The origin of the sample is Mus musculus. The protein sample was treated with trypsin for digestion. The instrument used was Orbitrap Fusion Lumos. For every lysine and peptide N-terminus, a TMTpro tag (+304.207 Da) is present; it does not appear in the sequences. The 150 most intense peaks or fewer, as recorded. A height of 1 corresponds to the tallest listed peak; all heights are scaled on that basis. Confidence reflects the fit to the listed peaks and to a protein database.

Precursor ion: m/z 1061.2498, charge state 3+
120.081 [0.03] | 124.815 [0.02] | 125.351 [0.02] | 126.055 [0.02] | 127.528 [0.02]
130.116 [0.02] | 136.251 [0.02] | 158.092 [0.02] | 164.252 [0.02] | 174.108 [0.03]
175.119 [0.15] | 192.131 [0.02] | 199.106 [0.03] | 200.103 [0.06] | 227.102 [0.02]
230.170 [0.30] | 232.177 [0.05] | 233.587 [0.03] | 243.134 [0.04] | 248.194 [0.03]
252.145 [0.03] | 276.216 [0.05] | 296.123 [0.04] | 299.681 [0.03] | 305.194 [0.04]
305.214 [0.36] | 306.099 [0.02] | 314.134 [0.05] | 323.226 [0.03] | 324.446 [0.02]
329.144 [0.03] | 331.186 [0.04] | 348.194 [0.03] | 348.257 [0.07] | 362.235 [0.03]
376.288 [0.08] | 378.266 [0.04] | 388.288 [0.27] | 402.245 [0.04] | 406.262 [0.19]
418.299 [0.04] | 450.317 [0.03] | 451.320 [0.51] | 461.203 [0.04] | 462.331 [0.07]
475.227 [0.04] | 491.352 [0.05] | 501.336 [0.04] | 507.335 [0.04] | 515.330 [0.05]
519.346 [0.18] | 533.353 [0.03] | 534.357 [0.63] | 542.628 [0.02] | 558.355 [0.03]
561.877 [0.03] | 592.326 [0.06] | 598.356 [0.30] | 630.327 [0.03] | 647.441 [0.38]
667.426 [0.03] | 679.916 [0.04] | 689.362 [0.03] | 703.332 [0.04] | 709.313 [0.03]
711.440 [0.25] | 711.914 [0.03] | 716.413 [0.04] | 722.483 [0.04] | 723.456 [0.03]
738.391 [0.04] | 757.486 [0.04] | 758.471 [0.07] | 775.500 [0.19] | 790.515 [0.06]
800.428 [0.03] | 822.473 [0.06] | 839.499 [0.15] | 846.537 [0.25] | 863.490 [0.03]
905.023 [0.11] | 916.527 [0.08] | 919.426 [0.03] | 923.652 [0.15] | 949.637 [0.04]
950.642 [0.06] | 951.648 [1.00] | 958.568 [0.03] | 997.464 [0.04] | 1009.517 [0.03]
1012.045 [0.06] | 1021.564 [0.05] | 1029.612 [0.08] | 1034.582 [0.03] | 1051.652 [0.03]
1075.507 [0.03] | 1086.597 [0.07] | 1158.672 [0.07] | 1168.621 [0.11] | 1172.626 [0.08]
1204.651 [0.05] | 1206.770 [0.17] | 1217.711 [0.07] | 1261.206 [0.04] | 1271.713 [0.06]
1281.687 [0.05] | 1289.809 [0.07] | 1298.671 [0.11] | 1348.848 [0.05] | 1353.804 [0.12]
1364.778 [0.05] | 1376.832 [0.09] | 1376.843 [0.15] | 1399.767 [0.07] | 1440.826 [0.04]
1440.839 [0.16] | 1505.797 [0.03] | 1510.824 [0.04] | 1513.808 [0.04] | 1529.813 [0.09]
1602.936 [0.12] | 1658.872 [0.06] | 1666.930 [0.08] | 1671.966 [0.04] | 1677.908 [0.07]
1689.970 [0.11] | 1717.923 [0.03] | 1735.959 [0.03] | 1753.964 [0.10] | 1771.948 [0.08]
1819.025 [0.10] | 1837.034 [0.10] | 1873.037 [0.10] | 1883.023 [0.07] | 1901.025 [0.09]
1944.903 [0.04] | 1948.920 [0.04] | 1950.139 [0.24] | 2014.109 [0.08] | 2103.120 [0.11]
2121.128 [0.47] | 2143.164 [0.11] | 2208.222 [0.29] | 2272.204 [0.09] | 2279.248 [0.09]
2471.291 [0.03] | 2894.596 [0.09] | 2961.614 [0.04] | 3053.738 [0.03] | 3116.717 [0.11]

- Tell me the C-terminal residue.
  K = lysine.

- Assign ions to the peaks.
  951.648 b3, 534.357 y2-CH4SO, 451.320 y1, 647.441 y3-CH4SO, 305.214 intact tag, 598.356 y2, 846.537 y5-CH4SO, 711.440 y3, 406.262 b1, 775.500 y4-CH4SO, 519.346 b2, 1206.770 b6, 1440.839 b8, 923.652 a3, 839.499 y4, 1376.843 b8-CH4SO, 1602.936 b10-CH4SO, 1353.804 b7, 1168.621 y7, 1689.970 b11-CH4SO, 2143.164 b14, 1837.034 b12-CH4SO, 1753.964 b11, 1873.037 a12, 2279.248 b16-CH4SO, 1901.025 b12, 2272.204 b15, 2014.109 b13, 1666.930 b10, 1217.711 y8-CH4SO, 1883.023 b12-H2O, 1677.908 y12-CH4SO, 1289.809 b7-CH4SO, 822.473 y4-NH3, 491.352 a2, 1364.778 y9-CH4SO, 1021.564 y6-H2O, 314.134 internal-SPE, 501.336 b2-H2O, 378.266 a1, 703.332 internal-PESFLE, 296.123 internal-SPE-H2O, 461.203 internal-PESF, 2471.291 b17, 1735.959 b11-H2O, 329.144 internal-EAQ, 348.194 internal-SFL, 711.914 b8-H2O(2+), 299.681 y2(2+), 120.081 immonium F

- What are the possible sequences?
  TLKPGTM(ox)SPESFLEEAQIM(ox)K 0.99

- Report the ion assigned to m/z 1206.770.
  The signal at m/z 1206.770 corresponds to b6, namely the first 6 residues (TLKPGT), charge 1+.

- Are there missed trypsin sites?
  No missed sites.

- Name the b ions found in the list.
  b1, b2, b3, b6, b7, b8, b10, b11, b12, b13, b14, b15 and b17.

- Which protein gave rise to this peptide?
  Tyrosine-protein kinase Fyn (Fyn, P39688), residues 300 to 319.